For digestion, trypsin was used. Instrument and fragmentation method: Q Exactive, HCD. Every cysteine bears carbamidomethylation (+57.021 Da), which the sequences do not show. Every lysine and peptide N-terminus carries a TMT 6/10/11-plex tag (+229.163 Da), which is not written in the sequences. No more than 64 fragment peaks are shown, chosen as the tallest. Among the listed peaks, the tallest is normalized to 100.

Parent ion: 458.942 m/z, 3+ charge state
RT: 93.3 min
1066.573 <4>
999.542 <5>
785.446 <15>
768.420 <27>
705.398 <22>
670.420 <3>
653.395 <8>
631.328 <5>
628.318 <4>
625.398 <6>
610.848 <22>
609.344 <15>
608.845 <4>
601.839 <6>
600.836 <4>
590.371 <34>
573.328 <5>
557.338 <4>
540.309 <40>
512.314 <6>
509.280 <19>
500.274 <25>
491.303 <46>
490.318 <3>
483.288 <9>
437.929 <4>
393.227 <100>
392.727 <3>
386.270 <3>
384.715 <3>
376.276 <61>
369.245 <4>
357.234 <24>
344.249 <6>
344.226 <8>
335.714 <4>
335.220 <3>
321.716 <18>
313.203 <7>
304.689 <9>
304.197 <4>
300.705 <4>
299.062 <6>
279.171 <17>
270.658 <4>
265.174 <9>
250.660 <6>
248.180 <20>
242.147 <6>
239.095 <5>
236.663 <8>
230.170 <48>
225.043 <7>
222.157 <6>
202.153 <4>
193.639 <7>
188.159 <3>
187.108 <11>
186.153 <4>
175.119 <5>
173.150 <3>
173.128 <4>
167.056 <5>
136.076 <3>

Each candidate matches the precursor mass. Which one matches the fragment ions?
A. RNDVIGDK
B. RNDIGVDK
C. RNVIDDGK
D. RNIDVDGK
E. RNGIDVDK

Option: E; peptide: RNGIDVDK. b and y ions matched in the spectrum: 7 for A, 10 for B, 6 for C, 6 for D and 15 for E.

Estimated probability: 99%
What each peak is: b5++ = 393.23 | y1+ = 376.28 | tag ion = 230.17 | y2+ = 491.30 | b3-NH3+ = 540.31 | y3+ = 590.37 | b5-NH3+ = 768.42 | b7++ = 500.27 | y4+ = 705.40 | b3++ = 279.17 | b5+ = 785.45 | b2-NH3+ = 483.29 | b4-NH3+ = 653.40 | b1++ = 193.64 | b2++ = 250.66 | b2-NH3++ = 242.15 | b7+ = 999.54 | b3+ = 557.34 | b4++ = 335.71 | b3-NH3++ = 270.66 | b5-NH3++ = 384.72 | b4+ = 670.42 | b1+ = 386.27